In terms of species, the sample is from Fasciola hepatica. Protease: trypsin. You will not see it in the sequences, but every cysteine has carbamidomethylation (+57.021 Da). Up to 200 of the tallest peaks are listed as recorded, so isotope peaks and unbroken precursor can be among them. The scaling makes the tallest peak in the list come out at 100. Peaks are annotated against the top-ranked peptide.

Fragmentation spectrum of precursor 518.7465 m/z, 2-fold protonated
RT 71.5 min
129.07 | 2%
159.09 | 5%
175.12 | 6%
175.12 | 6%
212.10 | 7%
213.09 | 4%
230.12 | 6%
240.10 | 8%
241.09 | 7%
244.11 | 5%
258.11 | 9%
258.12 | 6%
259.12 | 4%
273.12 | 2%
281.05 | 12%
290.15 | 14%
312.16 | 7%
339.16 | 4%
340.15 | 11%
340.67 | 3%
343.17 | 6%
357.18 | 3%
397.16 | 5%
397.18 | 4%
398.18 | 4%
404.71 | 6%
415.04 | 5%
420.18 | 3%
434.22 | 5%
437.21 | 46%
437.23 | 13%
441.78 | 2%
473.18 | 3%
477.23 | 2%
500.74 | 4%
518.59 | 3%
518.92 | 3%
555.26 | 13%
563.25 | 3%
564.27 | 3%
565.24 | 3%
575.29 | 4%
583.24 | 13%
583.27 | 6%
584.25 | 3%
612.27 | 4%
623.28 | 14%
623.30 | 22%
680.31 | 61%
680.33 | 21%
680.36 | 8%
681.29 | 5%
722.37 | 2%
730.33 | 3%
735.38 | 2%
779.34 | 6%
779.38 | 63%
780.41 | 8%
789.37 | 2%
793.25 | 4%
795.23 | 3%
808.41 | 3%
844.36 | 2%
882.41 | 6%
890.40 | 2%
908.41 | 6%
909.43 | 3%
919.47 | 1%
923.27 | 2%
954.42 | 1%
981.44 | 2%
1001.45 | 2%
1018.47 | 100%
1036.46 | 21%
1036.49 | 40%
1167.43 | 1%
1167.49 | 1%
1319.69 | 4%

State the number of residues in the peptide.
Residues: 8.

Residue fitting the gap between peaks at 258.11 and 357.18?
Taking the difference yields 99.07, in agreement with valine (V), residue mass 99.07.

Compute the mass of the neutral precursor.
M = (m/z − 1.00728) × 2 = 1035.478 Da.

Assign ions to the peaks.
y2 +DR at 290.15, y3 +F at 437.21, y4 +W at 623.30, y5 +G at 680.31, y6 +V at 779.38, y7 +E at 908.41, b2 +QE at 258.11, b3 +V at 357.18, y2-NH3 at 273.12, y3-NH3 at 420.18, y7-H2O at 890.40, b2-H2O at 240.10, b3-H2O at 339.16, b3-NH3 at 340.15, b5-NH3 at 583.24, b6-NH3 at 730.33, b7-H2O at 844.36, a2 at 230.12, immonium W at 159.09

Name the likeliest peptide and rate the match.
* QEVGWFDR (secure, 99%)

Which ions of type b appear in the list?
b2 and b3.

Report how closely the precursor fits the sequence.
With a calculated m/z of 518.7460, the error comes to +1.0 ppm.